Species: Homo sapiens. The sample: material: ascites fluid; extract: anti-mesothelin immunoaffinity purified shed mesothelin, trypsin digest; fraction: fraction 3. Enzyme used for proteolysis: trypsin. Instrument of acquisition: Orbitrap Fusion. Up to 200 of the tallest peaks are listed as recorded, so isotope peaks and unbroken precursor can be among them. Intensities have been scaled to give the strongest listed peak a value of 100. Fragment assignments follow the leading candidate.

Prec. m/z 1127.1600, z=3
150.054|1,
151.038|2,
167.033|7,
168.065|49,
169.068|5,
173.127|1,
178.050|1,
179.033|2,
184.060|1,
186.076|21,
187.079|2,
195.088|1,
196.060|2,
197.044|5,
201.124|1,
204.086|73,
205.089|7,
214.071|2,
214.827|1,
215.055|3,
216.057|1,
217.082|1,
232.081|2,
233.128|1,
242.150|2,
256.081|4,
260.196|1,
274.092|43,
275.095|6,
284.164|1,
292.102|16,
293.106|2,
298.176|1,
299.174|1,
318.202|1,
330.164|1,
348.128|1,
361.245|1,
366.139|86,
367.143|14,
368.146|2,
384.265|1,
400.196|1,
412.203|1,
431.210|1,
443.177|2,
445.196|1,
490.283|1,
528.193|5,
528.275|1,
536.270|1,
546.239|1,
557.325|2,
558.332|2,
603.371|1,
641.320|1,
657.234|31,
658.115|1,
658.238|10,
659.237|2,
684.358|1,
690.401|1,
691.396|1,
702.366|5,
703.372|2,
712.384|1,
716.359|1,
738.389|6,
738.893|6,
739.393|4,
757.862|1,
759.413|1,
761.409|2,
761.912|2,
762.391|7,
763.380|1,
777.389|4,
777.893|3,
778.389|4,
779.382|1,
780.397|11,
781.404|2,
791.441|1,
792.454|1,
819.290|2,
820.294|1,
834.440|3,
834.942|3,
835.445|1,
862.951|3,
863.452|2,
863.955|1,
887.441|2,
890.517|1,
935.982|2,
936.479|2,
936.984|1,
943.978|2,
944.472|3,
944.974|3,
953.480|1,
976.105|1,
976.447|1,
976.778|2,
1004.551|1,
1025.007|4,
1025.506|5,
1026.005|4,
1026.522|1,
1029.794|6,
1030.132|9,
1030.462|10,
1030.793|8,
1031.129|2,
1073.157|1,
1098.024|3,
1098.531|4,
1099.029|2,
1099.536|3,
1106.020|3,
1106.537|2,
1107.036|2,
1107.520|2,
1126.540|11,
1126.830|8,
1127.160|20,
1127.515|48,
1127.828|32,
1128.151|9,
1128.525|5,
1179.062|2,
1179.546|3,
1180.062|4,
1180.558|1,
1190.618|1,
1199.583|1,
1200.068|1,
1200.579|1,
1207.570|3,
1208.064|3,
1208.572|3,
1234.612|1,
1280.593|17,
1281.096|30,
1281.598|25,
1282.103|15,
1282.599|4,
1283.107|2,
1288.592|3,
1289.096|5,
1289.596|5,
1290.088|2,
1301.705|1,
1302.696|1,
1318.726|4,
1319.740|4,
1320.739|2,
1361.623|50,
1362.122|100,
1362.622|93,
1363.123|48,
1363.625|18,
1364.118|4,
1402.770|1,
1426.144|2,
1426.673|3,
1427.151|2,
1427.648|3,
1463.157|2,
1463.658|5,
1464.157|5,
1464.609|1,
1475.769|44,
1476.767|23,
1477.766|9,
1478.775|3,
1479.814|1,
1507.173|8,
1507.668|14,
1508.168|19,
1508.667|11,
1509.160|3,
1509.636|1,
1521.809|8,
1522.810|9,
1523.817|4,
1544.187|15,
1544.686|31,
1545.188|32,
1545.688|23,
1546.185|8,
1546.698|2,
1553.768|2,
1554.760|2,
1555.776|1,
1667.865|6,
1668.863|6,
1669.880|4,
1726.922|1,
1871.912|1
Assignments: 168.065 -> ox HexNAc-2H2O, 169.068 -> ox HexNAc-2H2O isotope, 173.127 -> int. VT-CO, 186.076 -> ox HexNAc-H2O, 187.079 -> ox HexNAc-H2O isotope, 201.124 -> int. VT, 204.086 -> ox HexNAc, 205.089 -> ox HexNAc isotope, 260.196 -> y2, 274.092 -> ox NeuAc-H2O, 275.095 -> ox NeuAc-H2O isotope, 292.102 -> ox NeuAc, 293.106 -> ox NeuAc isotope, 330.164 -> int. SLE, 361.245 -> y3, 366.139 -> ox HexHexNAc, 367.143 -> ox HexHexNAc isotope, 368.146 -> ox HexHexNAc 2nd isotope, 400.196 -> int. WNV, 431.210 -> int. TSLE, 490.283 -> y4, 528.193 -> ox Hex2HexNAc, 603.371 -> y5, 657.234 -> ox HexHexNAcNeuAc, 658.238 -> ox HexHexNAcNeuAc isotope, 659.237 -> ox HexHexNAcNeuAc 2nd isotope, 690.401 -> y6, 761.409 -> Y1++, 761.912 -> Y1++ isotope, 791.441 -> y7, 834.440 -> Y1+Fuc++, 834.942 -> Y1+Fuc++ isotope, 835.445 -> Y1+Fuc++ 2nd isotope, 862.951 -> Y2++, 863.452 -> Y2++ isotope, 863.955 -> Y2++ 2nd isotope, 935.982 -> Y2+Fuc++, 936.479 -> Y2+Fuc++ isotope, 936.984 -> Y2+Fuc++ 2nd isotope, 943.978 -> Y3++, 944.472 -> Y3++ isotope, 944.974 -> Y3++ 2nd isotope, 1004.551 -> y9, 1025.007 -> Y4++, 1025.506 -> Y4++ isotope, 1026.005 -> Y4++ 2nd isotope, 1106.020 -> Y5++, 1190.618 -> y10, 1318.726 -> Y0, 1319.740 -> Y0 isotope, 1320.739 -> Y0 2nd isotope, 1521.809 -> Y1, 1522.810 -> Y1 isotope, 1523.817 -> Y1 2nd isotope, 1667.865 -> Y1+Fuc, 1668.863 -> Y1+Fuc isotope, 1669.880 -> Y1+Fuc 2nd isotope
Shortlist:
1) KWN[Glycan:HexNAc4Hex5Fuc1NeuAc1]VTSLETLK at M+1	high
Calculated mass: 3377.4642 Da; Explained intensity: 32%; Source protein: Mesothelin (MSLN, Q13421); Position in protein: 386-396; Species: Homo sapiens; Measured neutral mass: 3378.458 Da (M+1 peak)